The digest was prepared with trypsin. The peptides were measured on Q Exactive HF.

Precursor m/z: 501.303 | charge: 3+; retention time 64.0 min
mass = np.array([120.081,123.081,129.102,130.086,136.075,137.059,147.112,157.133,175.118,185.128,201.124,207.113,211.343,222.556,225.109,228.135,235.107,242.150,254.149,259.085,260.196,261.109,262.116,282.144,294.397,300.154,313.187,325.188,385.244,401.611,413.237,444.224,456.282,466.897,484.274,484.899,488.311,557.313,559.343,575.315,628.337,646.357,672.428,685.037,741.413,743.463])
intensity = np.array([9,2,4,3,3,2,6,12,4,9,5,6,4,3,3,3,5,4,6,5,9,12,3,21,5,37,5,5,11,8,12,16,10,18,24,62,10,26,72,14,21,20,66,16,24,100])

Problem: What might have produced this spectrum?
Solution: LASFVGALAIADLIK
Estimated probability: 0.99
Other possibilities: none close

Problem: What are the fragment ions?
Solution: imm(F) (120.081), y1-H2O (129.102), y1-NH3 (130.086), y1 (147.112), a2 (157.133), b2 (185.128), internal SF-CO (207.113), internal VGA (228.135), internal SF (235.107), internal GAL (242.150), b3-H2O (254.149), y2 (260.196), internal IAD (300.154), internal GALA (313.187), internal IADL (413.237), y4 (488.311), b6-H2O (557.313), y5 (559.343), b6 (575.315), b7-H2O (628.337), b7 (646.357), y6 (672.428), y7 (743.463)